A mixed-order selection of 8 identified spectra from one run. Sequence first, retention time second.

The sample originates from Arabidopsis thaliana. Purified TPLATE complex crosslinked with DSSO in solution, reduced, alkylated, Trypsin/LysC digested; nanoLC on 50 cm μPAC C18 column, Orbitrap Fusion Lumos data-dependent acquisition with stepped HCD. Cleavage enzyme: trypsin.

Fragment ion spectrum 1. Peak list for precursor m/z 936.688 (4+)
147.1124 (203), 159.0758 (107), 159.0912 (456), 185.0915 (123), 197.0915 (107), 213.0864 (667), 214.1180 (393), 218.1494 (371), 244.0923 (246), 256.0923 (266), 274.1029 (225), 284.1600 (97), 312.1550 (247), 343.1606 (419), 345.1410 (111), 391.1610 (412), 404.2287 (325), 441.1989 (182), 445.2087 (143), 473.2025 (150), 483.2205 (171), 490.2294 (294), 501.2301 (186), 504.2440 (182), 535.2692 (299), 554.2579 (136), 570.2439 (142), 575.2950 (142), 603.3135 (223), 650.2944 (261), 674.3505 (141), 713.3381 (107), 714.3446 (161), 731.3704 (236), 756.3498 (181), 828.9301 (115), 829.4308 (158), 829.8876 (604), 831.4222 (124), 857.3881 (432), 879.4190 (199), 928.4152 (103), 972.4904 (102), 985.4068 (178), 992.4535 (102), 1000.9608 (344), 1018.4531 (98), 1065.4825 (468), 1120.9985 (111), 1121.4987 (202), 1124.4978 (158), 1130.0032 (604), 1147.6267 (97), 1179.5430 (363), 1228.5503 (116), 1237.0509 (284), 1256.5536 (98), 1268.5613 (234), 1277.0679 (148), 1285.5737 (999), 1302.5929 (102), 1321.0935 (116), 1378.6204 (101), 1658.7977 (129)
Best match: VNEFIAGVGTDAPDVEEENVFSRPSVGYDDMWAK [99%]
Peak annotations: 147.1124 y1, 159.0758 internal GT, 159.0912 Imm-W, 185.0915 internal PS, 197.0915 b2-NH3, 213.0864 internal PD, 214.1180 b2, 218.1494 y2, 244.0923 internal NE, 256.0923 internal GTD-H2O, 274.1029 internal GTD, 284.1600 internal PSV, 312.1550 internal PDV, 343.1606 b3, 345.1410 internal GTDA, 391.1610 internal NEF, 404.2287 y3, 441.1989 internal PDVE, 473.2025 b4-NH3, 490.2294 b4, 504.2440 internal NEFI, 535.2692 y4, 570.2439 internal PDVEE, 603.3135 b5, 650.2944 y5, 674.3505 b6, 714.3446 b7-NH3, 731.3704 b7, 756.3498 y13²⁺, 829.8876 y14²⁺, 857.3881 y22³⁺, 879.4190 y15²⁺, 985.4068 y8, 992.4535 y17-NH3²⁺, 1000.9608 y17²⁺, 1065.4825 y18²⁺, 1120.9985 y19-H2O²⁺, 1121.4987 y19-NH3²⁺, 1130.0032 y19²⁺, 1179.5430 y20²⁺, 1237.0509 y21²⁺, 1268.5613 y11, 1277.0679 y22-NH3²⁺, 1285.5737 y22²⁺, 1321.0935 y23²⁺, 1378.6204 y24²⁺
Recorded at 138.5 min

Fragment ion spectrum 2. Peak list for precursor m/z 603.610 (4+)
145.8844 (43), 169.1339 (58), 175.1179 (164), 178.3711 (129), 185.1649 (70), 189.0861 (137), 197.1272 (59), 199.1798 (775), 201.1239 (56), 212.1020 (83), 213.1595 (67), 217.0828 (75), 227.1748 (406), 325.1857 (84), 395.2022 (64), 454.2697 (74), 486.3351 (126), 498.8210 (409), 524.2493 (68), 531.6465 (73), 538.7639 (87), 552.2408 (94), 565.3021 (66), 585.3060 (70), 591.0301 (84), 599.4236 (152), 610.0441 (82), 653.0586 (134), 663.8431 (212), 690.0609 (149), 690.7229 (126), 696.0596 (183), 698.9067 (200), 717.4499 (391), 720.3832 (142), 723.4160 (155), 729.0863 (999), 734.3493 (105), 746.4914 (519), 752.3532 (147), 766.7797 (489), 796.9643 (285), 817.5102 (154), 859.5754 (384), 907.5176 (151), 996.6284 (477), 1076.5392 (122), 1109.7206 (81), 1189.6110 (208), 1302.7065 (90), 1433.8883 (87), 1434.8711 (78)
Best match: ILVEEGHSIPNLIHIFLLVVR [99%]
Peak annotations: 175.1179 y1, 185.1649 internal LV-CO, 199.1798 a2, 201.1239 internal SI, 212.1020 internal PN, 213.1595 internal LV, 227.1748 b2, 325.1857 internal IPN, 395.2022 internal GHSI, 486.3351 y4, 498.8210 y8²⁺, 591.0301 y15³⁺, 599.4236 y5, 610.0441 y16³⁺, 653.0586 y17³⁺, 696.0596 y18³⁺, 717.4499 y12²⁺, 729.0863 y19³⁺, 746.4914 y6, 766.7797 y20³⁺, 817.5102 y14²⁺, 859.5754 y7, 996.6284 y8, 1109.7206 y9, 1189.6110 b11, 1302.7065 b12, 1433.8883 y12
Recorded at 161.8 min

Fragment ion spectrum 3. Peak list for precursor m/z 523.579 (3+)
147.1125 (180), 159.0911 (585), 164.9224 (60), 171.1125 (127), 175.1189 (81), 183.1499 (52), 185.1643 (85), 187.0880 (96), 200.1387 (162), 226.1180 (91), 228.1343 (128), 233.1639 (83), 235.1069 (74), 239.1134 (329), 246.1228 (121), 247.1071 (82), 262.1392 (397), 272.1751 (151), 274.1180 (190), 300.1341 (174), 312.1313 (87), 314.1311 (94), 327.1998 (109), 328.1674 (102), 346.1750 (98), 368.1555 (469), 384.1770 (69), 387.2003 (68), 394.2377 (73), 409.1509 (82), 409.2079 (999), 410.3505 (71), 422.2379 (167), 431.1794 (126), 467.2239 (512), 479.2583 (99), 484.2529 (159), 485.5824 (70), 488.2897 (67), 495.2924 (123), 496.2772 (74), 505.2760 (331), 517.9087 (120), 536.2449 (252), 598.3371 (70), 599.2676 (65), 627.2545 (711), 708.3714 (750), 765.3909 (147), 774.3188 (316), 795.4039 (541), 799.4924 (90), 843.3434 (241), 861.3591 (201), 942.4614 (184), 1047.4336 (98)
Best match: THEVC[Carbamidomethyl]FSWIFDK [99%]
Peak annotations: 147.1125 y1, 159.0911 Imm-W, 235.1069 internal FS, 239.1134 b2, 246.1228 internal SW-CO, 262.1392 y2, 274.1180 internal SW, 314.1311 b5²⁺, 346.1750 y5-NH3²⁺, 368.1555 b3, 387.2003 internal SWI, 409.2079 y3, 431.1794 b7²⁺, 467.2239 b4, 627.2545 b5, 708.3714 y5, 774.3188 b6, 795.4039 y6, 843.3434 b7-H2O, 861.3591 b7, 942.4614 y7, 1047.4336 b8
Recorded at 109.9 min

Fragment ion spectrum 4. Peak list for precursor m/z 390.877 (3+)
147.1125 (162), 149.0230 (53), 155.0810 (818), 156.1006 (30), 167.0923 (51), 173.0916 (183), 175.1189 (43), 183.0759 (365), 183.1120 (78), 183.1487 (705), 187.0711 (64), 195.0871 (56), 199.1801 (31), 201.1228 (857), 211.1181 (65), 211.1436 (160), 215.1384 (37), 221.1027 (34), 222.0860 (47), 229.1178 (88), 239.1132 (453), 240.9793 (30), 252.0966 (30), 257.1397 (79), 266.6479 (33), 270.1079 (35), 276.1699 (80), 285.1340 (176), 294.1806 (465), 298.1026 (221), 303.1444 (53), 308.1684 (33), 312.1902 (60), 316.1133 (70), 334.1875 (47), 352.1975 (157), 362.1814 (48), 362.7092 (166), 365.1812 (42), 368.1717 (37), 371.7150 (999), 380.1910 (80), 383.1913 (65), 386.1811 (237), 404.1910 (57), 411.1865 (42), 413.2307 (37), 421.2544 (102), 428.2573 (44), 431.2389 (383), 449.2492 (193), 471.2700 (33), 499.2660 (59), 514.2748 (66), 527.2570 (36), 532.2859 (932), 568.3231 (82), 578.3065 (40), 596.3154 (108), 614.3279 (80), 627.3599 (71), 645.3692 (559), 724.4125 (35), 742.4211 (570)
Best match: EADLPITHFK [99%]
Peak annotations: 147.1125 y1, 173.0916 a2, 183.0759 b2-H2O, 183.1487 internal LP-CO, 187.0711 internal AD, 201.1228 internal DL-CO, 211.1181 internal TH-CO, 211.1436 internal LP, 215.1384 internal IT, 221.1027 internal TH-H2O, 229.1178 internal DL, 239.1132 internal TH, 257.1397 internal HF-CO, 266.6479 y4²⁺, 276.1699 y2-H2O, 285.1340 internal HF, 294.1806 y2, 298.1026 b3-H2O, 312.1902 internal PIT, 316.1133 b3, 334.1875 internal ITH-H2O, 352.1975 internal ITH, 362.7092 y6-H2O²⁺, 368.1717 internal THF-H2O, 371.7150 y6²⁺, 386.1811 internal THF, 411.1865 b4-H2O, 413.2307 y3-H2O, 428.2573 y7²⁺, 431.2389 y3, 449.2492 internal PITH, 499.2660 internal ITHF, 514.2748 y4-H2O, 532.2859 y4, 596.3154 internal PITHF, 627.3599 y5-H2O, 645.3692 y5, 724.4125 y6-H2O, 742.4211 y6
Recorded at 39.6 min

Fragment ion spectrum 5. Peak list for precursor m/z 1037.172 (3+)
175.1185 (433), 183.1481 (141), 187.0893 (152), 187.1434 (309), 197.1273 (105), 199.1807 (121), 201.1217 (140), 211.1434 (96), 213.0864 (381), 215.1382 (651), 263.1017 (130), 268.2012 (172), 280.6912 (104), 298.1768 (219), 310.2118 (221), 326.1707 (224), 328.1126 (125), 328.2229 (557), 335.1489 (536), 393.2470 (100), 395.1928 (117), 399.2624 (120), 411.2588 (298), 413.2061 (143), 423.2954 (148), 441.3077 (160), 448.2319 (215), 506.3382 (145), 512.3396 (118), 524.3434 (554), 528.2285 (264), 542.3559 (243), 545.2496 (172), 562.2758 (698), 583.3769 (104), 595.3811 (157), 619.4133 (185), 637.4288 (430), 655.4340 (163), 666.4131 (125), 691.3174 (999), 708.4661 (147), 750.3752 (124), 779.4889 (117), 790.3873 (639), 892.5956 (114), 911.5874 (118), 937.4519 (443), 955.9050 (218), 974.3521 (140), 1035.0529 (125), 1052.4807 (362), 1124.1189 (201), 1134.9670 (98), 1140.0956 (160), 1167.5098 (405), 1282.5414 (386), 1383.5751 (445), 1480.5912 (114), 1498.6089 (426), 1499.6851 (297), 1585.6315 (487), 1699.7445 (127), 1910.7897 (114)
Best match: TLLITILAASSDPDLSDTDDDFVENIC[Carbamidomethyl]R [99%]
Peak annotations: 175.1185 y1, 187.1434 a2, 197.1273 b2-H2O, 201.1217 internal LS, 213.0864 internal DP, 215.1382 b2, 263.1017 internal DF, 310.2118 b3-H2O, 326.1707 internal PDL, 328.1126 internal DPD, 328.2229 b3, 335.1489 y2, 399.2624 internal TILA, 423.2954 b4-H2O, 441.3077 b4, 448.2319 y3, 524.3434 b5-H2O, 528.2285 internal PDLSD, 542.3559 b5, 545.2496 y4-NH3, 562.2758 y4, 637.4288 b6-H2O, 655.4340 b6, 691.3174 y5, 790.3873 y6, 892.5956 b9-H2O, 937.4519 y7, 955.9050 y16²⁺, 1052.4807 y8, 1167.5098 y9, 1282.5414 y10, 1383.5751 y11, 1480.5912 y12-H2O, 1498.6089 y12, 1585.6315 y13, 1910.7897 y16
Recorded at 152.2 min

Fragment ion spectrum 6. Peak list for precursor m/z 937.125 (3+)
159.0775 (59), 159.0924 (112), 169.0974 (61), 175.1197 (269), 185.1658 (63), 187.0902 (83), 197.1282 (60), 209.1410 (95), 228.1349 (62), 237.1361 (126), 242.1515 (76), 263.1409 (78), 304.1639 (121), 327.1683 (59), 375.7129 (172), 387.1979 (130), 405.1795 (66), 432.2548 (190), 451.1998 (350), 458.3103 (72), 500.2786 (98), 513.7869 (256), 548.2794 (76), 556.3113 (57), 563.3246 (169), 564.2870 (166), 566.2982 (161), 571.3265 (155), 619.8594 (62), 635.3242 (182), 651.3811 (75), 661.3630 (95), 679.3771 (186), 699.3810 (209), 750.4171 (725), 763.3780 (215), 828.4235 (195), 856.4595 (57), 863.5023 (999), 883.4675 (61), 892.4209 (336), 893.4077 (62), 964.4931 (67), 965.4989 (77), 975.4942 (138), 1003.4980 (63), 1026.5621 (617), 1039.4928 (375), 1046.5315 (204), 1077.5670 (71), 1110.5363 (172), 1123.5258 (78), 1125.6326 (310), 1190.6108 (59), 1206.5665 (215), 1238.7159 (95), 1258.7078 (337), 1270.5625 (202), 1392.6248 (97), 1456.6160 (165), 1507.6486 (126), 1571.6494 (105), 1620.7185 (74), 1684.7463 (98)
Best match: HVIDTLALYVLDGEC[Carbamidomethyl]AFEQAIM[Oxidation]ER [99%]
Peak annotations: 175.1197 y1, 209.1410 a2, 237.1361 b2, 263.1409 internal YV, 304.1639 y2, 375.7129 b7²⁺, 387.1979 y3-CH4SO, 405.1795 internal FEQ, 432.2548 b8²⁺, 451.1998 y3, 513.7869 b9²⁺, 548.2794 b5-H2O, 563.3246 b10²⁺, 564.2870 y4, 566.2982 b5, 571.3265 y5-CH4SO, 619.8594 b11²⁺, 635.3242 y5, 651.3811 a6, 661.3630 b6-H2O, 679.3771 b6, 699.3810 y6-CH4SO, 750.4171 b7, 763.3780 y6, 828.4235 y7-CH4SO, 863.5023 b8, 892.4209 y7, 975.4942 y8-CH4SO, 1026.5621 b9, 1039.4928 y8, 1046.5315 y9-CH4SO, 1110.5363 y9, 1125.6326 b10, 1206.5665 y10-CH4SO, 1238.7159 b11, 1270.5625 y10, 1392.6248 y12-CH4SO, 1456.6160 y12, 1507.6486 y13-CH4SO, 1571.6494 y13, 1684.7463 y14
Recorded at 160.6 min

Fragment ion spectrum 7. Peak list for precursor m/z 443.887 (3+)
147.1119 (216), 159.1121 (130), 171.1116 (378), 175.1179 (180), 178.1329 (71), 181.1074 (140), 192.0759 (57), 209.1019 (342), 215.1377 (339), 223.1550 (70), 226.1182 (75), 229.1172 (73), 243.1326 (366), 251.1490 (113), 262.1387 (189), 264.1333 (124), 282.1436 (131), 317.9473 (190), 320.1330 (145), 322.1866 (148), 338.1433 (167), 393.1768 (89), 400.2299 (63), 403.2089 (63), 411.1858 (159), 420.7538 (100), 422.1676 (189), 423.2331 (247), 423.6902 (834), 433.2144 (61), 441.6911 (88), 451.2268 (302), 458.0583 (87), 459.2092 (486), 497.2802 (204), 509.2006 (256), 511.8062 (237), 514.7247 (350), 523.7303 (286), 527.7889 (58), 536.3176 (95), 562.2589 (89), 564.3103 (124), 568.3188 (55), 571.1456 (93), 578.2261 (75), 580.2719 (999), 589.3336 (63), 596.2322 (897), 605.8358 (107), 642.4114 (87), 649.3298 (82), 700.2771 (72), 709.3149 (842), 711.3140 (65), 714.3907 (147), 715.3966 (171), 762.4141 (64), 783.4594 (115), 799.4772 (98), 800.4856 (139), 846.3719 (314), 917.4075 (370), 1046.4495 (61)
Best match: GILEAHLSSC[Carbamidomethyl]DK [99%]
Peak annotations: 147.1119 y1, 171.1116 b2, 181.1074 internal AH-CO, 209.1019 internal AH, 215.1377 internal LE-CO, 223.1550 internal HL-CO, 243.1326 internal LE, 251.1490 internal HL, 262.1387 y2, 320.1330 internal EAH-H2O, 322.1866 internal AHL, 338.1433 internal EAH, 422.1676 y3, 423.6902 y7²⁺, 451.2268 internal LEAH, 459.2092 y8²⁺, 509.2006 y4, 514.7247 y9-H2O²⁺, 523.7303 y9²⁺, 578.2261 y5-H2O, 580.2719 y10²⁺, 596.2322 y5, 709.3149 y6, 846.3719 y7, 917.4075 y8, 1046.4495 y9
Recorded at 26.7 min

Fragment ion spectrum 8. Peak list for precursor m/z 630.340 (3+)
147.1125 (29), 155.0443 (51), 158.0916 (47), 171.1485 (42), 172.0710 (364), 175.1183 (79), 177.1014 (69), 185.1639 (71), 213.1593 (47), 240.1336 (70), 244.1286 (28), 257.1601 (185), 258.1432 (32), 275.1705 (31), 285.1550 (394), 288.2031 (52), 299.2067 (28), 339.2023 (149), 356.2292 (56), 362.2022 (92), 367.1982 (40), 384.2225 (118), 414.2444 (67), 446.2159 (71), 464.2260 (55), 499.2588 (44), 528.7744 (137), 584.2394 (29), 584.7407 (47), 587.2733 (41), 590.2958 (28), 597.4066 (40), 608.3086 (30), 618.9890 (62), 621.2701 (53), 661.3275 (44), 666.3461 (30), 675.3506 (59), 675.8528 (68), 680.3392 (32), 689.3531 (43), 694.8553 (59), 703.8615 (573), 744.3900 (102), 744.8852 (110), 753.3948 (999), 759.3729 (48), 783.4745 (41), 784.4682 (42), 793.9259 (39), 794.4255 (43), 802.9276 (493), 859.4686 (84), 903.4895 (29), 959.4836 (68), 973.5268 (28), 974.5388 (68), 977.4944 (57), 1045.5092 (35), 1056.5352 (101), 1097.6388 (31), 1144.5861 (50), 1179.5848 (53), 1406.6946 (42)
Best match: GNLVVGGITYRPYHSQK [99%]
Peak annotations: 147.1125 y1, 155.0443 b2-NH3, 172.0710 b2, 185.1639 internal LV-CO, 213.1593 internal LV, 257.1601 a3, 258.1432 y2-NH3, 275.1705 y2, 285.1550 b3, 356.2292 a4, 362.2022 y3, 367.1982 b4-NH3, 384.2225 b4, 499.2588 y4, 590.2958 y9²⁺, 666.3461 y11-H2O²⁺, 675.3506 y11²⁺, 675.8528 y11²⁺ 13C, 694.8553 y12-H2O²⁺, 703.8615 y12²⁺, 744.3900 y13-H2O²⁺, 744.8852 y13-NH3²⁺, 753.3948 y13²⁺, 759.3729 y6, 793.9259 y14-H2O²⁺, 794.4255 y14-H2O²⁺ 13C, 802.9276 y14²⁺, 859.4686 y15²⁺, 1179.5848 y9
Recorded at 40.9 min